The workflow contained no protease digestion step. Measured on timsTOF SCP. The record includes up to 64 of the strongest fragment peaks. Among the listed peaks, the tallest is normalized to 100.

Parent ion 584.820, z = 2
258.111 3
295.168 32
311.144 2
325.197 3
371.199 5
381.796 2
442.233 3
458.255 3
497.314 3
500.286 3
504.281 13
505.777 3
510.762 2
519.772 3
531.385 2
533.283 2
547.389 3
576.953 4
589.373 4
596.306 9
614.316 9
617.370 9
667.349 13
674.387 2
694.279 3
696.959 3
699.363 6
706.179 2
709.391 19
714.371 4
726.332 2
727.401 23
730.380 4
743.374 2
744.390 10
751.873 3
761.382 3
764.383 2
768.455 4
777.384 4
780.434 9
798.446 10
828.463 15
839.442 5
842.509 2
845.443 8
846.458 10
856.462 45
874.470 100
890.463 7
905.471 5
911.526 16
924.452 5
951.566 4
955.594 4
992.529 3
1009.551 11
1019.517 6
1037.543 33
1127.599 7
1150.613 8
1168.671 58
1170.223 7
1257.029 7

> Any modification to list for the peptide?
None.

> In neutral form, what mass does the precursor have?
1167.625 Da, from (m/z − 1.00728) × 2.

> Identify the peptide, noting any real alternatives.
EQIKDIFYI, near certain

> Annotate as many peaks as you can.
* 295.168 = y2+ +YI
* 442.233 = y3+ +F
* 798.446 = y6+ +KDI
* 911.526 = y7+ +I
* 258.111 = b2+ +EQ
* 371.199 = b3+ +I
* 614.316 = b5+ +KD
* 727.401 = b6+ +I
* 874.470 = b7+ +F
* 1037.543 = b8+ +Y
* 780.434 = y6-H2O+
* 596.306 = b5-H2O+
* 709.391 = b6-H2O+
* 856.462 = b7-H2O+
* 1019.517 = b8-H2O+
* 510.762 = b8-NH3++
* 1009.551 = a8+
* 311.144 = internal FY
* 504.281 = internal KDIF

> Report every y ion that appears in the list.
y2, y3, y6 and y7.

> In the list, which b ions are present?
b2, b3, b5, b6, b7 and b8.

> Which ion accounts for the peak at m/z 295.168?
The m/z 295.168 peak is y2+, meaning the last 2 residues (YI), charge 1+.